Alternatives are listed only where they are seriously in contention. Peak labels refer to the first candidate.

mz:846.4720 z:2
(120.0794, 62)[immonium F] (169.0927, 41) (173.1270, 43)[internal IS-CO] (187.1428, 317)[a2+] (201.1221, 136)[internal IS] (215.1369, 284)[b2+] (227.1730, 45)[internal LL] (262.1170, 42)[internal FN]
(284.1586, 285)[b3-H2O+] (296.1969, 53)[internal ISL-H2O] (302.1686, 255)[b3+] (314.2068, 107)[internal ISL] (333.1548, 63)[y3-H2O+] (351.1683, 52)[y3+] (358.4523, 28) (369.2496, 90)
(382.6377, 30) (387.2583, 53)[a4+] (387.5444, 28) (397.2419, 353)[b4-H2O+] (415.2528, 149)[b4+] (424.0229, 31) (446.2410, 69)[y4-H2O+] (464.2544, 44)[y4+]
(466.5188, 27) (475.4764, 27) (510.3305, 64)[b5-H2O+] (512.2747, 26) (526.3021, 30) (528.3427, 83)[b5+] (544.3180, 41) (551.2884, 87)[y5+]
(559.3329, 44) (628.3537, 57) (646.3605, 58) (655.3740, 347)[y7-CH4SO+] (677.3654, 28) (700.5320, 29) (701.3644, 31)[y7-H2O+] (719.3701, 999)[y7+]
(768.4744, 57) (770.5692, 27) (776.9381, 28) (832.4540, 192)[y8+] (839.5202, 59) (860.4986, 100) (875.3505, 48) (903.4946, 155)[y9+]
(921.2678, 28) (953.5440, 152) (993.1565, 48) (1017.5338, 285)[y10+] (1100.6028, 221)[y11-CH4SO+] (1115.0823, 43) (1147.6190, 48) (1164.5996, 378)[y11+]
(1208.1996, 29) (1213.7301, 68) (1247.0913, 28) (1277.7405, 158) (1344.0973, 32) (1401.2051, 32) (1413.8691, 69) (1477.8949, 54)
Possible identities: {"TISLLFNAIPASLGM[+15.9949]K": "almost certain"}
PTMs: oxidation on M15
Calculated monoisotopic mass: 1690.9328 Da
From protein: Hydroperoxide isomerase ALOXE3 (ALOXE3, Q9BYJ1)
Position in protein: 217-232
Species: Homo sapiens
Observed mass: 1690.929 Da
Residues whose order the peaks leave open: T1-I2, P10-A11, G14-K16

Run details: Material from Homo sapiens was analysed. The proteins underwent trypsin digestion. Fragmentation used: HCD.